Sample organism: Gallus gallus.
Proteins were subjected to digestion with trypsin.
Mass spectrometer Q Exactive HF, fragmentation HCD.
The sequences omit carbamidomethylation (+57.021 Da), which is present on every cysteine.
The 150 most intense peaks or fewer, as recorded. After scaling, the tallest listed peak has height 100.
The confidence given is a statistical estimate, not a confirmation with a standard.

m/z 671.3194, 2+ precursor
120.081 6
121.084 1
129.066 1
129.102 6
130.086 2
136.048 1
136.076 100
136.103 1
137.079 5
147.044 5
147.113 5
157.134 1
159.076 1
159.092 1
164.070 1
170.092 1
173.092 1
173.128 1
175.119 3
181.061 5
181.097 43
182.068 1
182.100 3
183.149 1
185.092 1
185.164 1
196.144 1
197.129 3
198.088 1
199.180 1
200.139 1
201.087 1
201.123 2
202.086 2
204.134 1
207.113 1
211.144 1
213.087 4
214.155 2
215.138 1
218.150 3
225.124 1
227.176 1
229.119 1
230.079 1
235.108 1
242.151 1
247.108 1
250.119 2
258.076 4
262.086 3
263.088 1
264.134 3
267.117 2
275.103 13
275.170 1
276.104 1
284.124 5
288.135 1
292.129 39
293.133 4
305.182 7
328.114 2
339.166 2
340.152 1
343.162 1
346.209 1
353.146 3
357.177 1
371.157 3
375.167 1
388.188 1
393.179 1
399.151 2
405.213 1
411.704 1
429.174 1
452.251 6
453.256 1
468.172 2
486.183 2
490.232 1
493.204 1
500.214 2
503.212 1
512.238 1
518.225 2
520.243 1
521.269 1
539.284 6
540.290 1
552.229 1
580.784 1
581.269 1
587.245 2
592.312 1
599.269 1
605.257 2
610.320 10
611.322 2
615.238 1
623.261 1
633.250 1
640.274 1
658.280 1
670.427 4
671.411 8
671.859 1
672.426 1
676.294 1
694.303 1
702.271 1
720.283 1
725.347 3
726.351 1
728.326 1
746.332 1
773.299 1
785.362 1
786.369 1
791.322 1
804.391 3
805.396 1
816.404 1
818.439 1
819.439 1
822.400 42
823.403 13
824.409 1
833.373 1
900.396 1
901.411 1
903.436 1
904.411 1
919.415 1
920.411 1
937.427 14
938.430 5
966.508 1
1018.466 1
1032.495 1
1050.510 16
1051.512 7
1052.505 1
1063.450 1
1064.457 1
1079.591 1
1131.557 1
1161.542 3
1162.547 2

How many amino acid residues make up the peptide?
12 amino acid residues.

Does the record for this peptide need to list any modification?
No modification to report.

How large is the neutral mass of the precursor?
Neutral mass: 1340.624 Da; formula: (m/z − 1.00728) × 2.

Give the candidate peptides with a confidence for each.
  YQIDPDASFSAK - 0.99

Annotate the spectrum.
120.08 = Imm-F, 121.08 = Imm-F 13C, 129.10 = y1-H2O, 130.09 = y1-NH3, 136.08 = Imm-Y, 137.08 = Imm-Y 13C, 147.11 = y1, 159.08 = int. AS, 185.09 = int. DP-CO, 200.14 = y2-H2O, 201.12 = y2-NH3, 207.11 = int. SF-CO, 213.09 = int. DP, 214.16 = int. QI-CO, 218.15 = y2, 229.12 = int. ID, 235.11 = int. SF, 242.15 = int. QI, 264.13 = a2, 275.10 = b2-NH3, 276.10 = b2-NH3 13C, 284.12 = int. PDA, 292.13 = b2, 293.13 = b2 13C, 305.18 = y3, 328.11 = int. DPD, 357.18 = int. QID, 371.16 = int. PDAS, 388.19 = b3-NH3, 393.18 = int. ASFS, 399.15 = int. DPDA, 405.21 = b3, 411.70 = y8 2+, 452.25 = y4, 453.26 = y4 13C, 503.21 = b4-NH3, 518.23 = int. PDASF, 520.24 = b4, 521.27 = y5-H2O, 539.28 = y5, 540.29 = y5 13C, 580.78 = y11-H2O 2+, 592.31 = y6-H2O, 605.26 = int. PDASFS, 610.32 = y6, 611.32 = y6 13C, 725.35 = y7, 726.35 = y7 13C, 804.39 = y8-H2O, 805.40 = y8-H2O 13C, 822.40 = y8, 823.40 = y8 13C, 824.41 = y8 13C2, 919.42 = y9-H2O, 920.41 = y9-H2O 13C, 937.43 = y9, 938.43 = y9 13C, 1032.50 = y10-H2O, 1050.51 = y10, 1051.51 = y10 13C, 1161.54 = y11-NH3, 1162.55 = y11-NH3 13C